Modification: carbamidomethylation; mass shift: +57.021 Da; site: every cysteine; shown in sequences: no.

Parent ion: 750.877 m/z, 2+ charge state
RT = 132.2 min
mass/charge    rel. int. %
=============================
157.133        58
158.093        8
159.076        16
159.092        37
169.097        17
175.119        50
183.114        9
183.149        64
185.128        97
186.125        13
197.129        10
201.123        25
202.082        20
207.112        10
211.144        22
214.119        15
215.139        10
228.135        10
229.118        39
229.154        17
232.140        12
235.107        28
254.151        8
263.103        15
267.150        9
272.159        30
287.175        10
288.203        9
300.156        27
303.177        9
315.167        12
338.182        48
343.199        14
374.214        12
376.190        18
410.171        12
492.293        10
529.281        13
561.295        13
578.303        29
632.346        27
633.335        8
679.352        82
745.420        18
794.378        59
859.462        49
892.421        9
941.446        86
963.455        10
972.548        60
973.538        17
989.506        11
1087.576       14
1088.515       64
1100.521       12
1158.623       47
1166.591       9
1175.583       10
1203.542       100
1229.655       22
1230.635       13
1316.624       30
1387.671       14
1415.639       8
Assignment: IAIDFFDTGFAAGR
Probability: 0.99
Other contenders: -
Chemical formula: C70H101N17O20; Theoretical neutral mass: 1499.7409 Da; Share of listed intensity explained: 52%; Protein match: Pili assembly protein PilQ (pilQ, Q1LI86); Protein positions: 69-82; Species: Cupriavidus metallidurans; Observed mass: 1499.739 Da; Residues the ladder does not order: G9-F10
Peak labels: 157.133 = a2, 158.093 = y1-NH3, 175.119 = y1, 185.128 = b2, 201.123 = int. ID-CO, 229.118 = int. ID, 232.140 = y2, 235.107 = int. DF-CO, 263.103 = int. DF, 300.156 = int. AID, 303.177 = y3, 374.214 = y4, 410.171 = int. DFF, 578.303 = y6, 679.352 = y7, 794.378 = y8, 941.446 = y9, 1088.515 = y10, 1203.542 = y11, 1316.624 = y12, 1387.671 = y13
Probably co-isolated: TGLAWLNLASGELR/2 at m/z 750.91, with 159.076 = b2, 272.159 = b3, 288.203 = y2, 343.199 = b4, 561.295 = y5, 745.420 = y7, 859.462 = y8, 972.548 = y9, 1158.623 = y10, 1229.655 = y11

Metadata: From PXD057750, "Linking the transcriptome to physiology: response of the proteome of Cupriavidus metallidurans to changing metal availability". The sample originates from Cupriavidus metallidurans CH34. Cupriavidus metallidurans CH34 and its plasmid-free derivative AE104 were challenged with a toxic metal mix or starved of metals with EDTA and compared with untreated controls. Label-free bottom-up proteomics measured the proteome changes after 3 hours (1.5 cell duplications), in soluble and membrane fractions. Digestion of the proteins employed trypsin. Tandem mass spectra were obtained on Orbitrap Exploris 480 by means of HCD fragmentation.